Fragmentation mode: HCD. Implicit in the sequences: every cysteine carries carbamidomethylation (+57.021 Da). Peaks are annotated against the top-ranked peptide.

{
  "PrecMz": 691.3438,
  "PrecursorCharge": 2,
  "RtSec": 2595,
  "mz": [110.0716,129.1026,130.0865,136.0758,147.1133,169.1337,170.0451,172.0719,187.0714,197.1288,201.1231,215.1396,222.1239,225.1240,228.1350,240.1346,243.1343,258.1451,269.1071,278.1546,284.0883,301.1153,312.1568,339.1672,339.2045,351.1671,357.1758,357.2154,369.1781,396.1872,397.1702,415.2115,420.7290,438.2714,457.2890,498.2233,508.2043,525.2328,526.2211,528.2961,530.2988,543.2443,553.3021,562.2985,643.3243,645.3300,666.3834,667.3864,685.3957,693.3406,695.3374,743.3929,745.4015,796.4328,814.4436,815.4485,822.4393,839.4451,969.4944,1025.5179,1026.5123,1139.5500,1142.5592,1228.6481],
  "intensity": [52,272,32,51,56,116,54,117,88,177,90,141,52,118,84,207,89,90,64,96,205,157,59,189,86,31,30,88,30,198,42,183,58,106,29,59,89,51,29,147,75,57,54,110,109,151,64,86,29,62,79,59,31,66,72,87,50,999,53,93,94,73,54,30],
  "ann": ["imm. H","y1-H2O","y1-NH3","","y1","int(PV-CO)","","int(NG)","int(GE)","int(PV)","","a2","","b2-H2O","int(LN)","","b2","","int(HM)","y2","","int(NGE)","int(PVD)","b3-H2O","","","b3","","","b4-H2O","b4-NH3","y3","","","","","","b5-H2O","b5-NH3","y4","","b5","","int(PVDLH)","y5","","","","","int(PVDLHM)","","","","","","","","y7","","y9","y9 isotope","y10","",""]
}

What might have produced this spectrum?
ELNGEPVDLHMK
How sure: confident

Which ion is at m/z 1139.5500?
It is y10 at m/z 1139.5500: the last 10 residues (NGEPVDLHMK), charge 1+.